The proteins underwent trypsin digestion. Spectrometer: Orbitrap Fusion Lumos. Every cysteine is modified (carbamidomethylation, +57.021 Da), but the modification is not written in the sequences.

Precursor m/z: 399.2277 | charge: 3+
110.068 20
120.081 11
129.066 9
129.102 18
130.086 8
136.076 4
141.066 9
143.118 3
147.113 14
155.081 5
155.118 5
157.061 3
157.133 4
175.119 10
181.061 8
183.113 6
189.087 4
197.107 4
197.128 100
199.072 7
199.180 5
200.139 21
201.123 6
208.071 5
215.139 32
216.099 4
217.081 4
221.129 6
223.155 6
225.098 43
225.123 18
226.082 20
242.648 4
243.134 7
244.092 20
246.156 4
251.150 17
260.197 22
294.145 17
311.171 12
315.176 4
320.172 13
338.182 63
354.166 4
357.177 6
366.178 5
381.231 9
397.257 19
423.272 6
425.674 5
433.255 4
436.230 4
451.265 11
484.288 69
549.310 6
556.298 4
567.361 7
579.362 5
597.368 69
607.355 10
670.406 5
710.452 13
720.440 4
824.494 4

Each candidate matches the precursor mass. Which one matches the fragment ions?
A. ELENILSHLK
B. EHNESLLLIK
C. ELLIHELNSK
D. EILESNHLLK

The peptide is ELENILSHLK (A). Matched b and y ions stand at 9 for A, 2 for B, 2 for C and 3 for D.

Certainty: very strong, 99%
Fragment ions: y1 = 147.113 | y2 = 260.197 | y3 = 397.257 | y4 = 484.288 | y4^2 = 242.648 | y5 = 597.368 | y6 = 710.452 | y7 = 824.494 | b2 = 243.134 | y1-H2O = 129.102 | y1-NH3 = 130.086 | y5-H2O = 579.362 | b2-H2O = 225.123 | b3-H2O = 354.166 | a2 = 215.139 | internal-LSH-H2O = 320.172 | internal-LSH = 338.182 | internal-LEN = 357.177 | internal-ILSH = 451.265